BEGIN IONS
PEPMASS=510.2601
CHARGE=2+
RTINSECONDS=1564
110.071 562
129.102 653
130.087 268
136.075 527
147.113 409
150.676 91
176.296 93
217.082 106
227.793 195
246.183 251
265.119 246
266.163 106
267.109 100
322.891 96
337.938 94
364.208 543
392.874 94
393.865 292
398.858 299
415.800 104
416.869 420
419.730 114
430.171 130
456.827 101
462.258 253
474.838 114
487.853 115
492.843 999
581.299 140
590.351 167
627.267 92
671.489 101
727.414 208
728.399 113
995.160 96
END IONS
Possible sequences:
* YEHKSEVK, probability 99%
Modifications: none
Elemental formula: C45H70N12O15
Calculated monoisotopic mass: 1018.5084 Da
Error: -2.7 ppm
Intensity explained: 56%
Bonds covered: 5 of 7
Taxon: Mus musculus
Neutral mass: 1018.506 Da
Fragment ions: {"110.071": "immonium H", "129.102": "y(1)-H2O", "130.087": "y(1)-NH3", "136.075": "immonium Y", "147.113": "y(1)", "217.082": "SE internal", "246.183": "y(2)", "265.119": "a(2)", "266.163": "HK internal", "267.109": "EH internal", "364.208": "y(6)++", "419.730": "y(7)-H2O++", "430.171": "b(3)", "462.258": "y(4)", "590.351": "y(5)", "727.414": "y(6)"}

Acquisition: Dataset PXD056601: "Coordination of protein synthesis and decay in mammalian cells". Sample: Mus musculus. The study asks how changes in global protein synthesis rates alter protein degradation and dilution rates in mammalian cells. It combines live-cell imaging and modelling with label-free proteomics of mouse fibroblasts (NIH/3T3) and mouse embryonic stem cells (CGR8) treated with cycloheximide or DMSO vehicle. The peptides come from proteins digested with trypsin. Instrument: Orbitrap Exploris 480 (fragmentation by HCD).